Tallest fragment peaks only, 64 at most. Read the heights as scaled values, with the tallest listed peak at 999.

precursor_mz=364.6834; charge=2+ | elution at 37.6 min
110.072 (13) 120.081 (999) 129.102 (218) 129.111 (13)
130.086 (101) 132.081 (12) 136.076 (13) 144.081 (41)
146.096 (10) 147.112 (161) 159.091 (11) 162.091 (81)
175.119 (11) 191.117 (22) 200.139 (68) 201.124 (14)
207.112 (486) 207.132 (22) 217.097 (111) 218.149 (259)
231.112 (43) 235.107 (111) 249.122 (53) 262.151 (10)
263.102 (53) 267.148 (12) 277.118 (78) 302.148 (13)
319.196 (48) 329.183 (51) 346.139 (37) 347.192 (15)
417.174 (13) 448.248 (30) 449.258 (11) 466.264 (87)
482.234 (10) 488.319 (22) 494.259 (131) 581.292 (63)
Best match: FDFTAK
Est. probability: 0.99
Formula: C35H49N7O10; Bond coverage: 5 of 5; Source protein: Alanine--tRNA ligase, cytoplasmic (AARS1, P49588); Position in protein: 636-641; Organism: Homo sapiens; Measured neutral mass: 727.352 Da; Order not shown by the fragments: none
Fragment assignments:
immonium F	120.081
y1-H2O	129.102
y1-NH3	130.086
y1	147.112
y2-H2O	200.139
y2-NH3	201.124
y2	218.149
internal FT-H2O	231.112
a2	235.107
internal FT	249.122
b2	263.102
y3	319.196
y4	466.264
y5	581.292

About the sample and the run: Source organism: Homo sapiens. The peptides come from proteins digested with trypsin. Fragmentation was done with HCD.